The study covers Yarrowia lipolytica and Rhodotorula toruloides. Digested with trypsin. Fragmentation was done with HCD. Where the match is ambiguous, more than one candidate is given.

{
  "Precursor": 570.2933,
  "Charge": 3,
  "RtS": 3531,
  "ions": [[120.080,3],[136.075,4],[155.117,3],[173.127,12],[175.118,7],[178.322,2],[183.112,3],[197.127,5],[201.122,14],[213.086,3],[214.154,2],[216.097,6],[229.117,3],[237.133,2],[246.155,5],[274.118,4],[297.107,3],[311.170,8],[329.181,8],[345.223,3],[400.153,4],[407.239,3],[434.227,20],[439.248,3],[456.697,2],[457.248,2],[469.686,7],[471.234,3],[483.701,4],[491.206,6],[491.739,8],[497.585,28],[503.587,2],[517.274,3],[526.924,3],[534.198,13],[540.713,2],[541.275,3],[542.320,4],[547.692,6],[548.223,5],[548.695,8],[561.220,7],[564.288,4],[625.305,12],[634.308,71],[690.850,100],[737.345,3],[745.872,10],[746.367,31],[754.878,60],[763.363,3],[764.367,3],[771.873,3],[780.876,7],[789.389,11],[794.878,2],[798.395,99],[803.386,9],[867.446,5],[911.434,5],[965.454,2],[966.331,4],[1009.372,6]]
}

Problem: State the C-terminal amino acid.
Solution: R (arginine).

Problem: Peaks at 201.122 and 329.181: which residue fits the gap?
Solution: Delta = 128.059; match: glutamine (Q) (residue mass 128.059).

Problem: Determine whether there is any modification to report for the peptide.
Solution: No.

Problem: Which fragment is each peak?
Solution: 175.12 (y1 +R), 867.45 (y6), 434.23 (y6 2+), 491.74 (y7 2+ +D), 541.28 (y8 2+ +V), 634.31 (y10 2+ +EG), 690.85 (y11 2+ +L), 754.88 (y12 2+ +Q), 503.59 (y12 3+), 798.40 (y13 2+ +S), 201.12 (b2 +LS), 329.18 (b3 +Q), 737.35 (y5-NH3), 965.45 (y7-NH3), 625.31 (y10-H2O 2+), 745.87 (y12-H2O 2+), 746.37 (y12-NH3 2+), 789.39 (y13-H2O 2+), 183.11 (b2-H2O), 311.17 (b3-H2O), 173.13 (a2), 564.29 (prec-H2O 3+), 216.10 (internal SQ), 229.12 (internal DL), 136.08 (Y immonium)

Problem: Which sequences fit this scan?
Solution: LSQLEGVDLEMYRR
ID confidence: confident